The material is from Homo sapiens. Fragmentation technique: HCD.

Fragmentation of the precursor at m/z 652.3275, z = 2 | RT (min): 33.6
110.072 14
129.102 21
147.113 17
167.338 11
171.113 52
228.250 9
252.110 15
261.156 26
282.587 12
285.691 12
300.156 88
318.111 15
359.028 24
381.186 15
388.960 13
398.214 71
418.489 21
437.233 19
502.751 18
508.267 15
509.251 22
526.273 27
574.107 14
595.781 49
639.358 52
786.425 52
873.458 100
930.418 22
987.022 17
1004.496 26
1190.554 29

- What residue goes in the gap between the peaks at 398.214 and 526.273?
  Observed difference: 128.059. Matching residue: glutamine (Q). Residue mass: 128.059.

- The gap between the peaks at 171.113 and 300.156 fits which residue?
  A gap of 129.043 fits glutamate (E), residue mass 129.043.

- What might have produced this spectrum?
  IGEMSFLQHNK
Match probability: 0.99
Also possible: none in contention

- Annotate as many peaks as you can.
  y7 = 873.458, b3 = 300.156, y3 = 398.214, y6 = 786.425, b2 = 171.113, y5 = 639.358, y10^2+ = 595.781, y10 = 1190.554, y4 = 526.273, y2 = 261.156, y8 = 1004.496, y4-NH3 = 509.251, y1-H2O = 129.102, y7^2+ = 437.233, y8^2+ = 502.751, y1 = 147.113, int. GEM = 318.111, y3-NH3 = 381.186, int. HN = 252.110, immonium H = 110.072

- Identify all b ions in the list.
  b2 and b3.

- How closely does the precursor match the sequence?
  Compared with the calculated m/z (652.3268), the error amounts to +1.1 ppm.